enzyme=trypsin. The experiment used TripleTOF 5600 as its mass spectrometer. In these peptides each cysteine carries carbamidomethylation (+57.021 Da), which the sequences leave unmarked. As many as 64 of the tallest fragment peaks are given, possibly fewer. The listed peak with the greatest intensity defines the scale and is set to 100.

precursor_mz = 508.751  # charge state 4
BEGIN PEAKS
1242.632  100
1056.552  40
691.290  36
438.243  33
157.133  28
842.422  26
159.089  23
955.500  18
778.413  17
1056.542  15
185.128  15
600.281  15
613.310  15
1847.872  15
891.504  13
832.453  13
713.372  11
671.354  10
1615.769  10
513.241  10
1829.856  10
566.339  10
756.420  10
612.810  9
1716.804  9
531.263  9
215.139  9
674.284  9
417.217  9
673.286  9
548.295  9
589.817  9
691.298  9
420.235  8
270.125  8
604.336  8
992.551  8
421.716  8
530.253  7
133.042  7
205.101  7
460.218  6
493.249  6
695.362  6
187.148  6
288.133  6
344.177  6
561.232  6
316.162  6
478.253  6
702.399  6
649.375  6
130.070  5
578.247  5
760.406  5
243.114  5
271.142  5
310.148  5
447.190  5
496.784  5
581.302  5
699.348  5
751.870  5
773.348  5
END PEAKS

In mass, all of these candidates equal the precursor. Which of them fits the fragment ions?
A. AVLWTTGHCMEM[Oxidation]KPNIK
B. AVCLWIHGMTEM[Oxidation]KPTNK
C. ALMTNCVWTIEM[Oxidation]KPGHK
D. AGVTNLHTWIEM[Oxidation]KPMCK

Selected: C, ALMTNCVWTIEM[Oxidation]KPGHK. Ion types: b and y; matched: 1 for A, 1 for B, 17 for C and 0 for D.

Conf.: firm
Peak annotations: 133.042 imm(C(cam)); 157.133 a2; 185.128 b2; 215.139 TI internal; 270.125 WT-H2O internal; 288.133 WT internal; 417.217 b4; 420.235 y4-H2O; 421.716 y7^2; 438.243 y4; 478.253 y8^2; 513.241 b5-H2O; 531.263 b5; 566.339 y5; 612.810 y10-H2O^2; 613.310 y10-NH3^2; 649.375 y6-CH4SO; 671.354 y11^2; 673.286 b6-H2O; 691.290 b6; 713.372 y6; 842.422 y7; 891.504 y8-CH4SO; 955.500 y8; 992.551 y9-CH4SO; 1056.552 y9; 1242.632 y10; 1615.769 y13; 1716.804 y14; 1829.856 y15-H2O; 1847.872 y15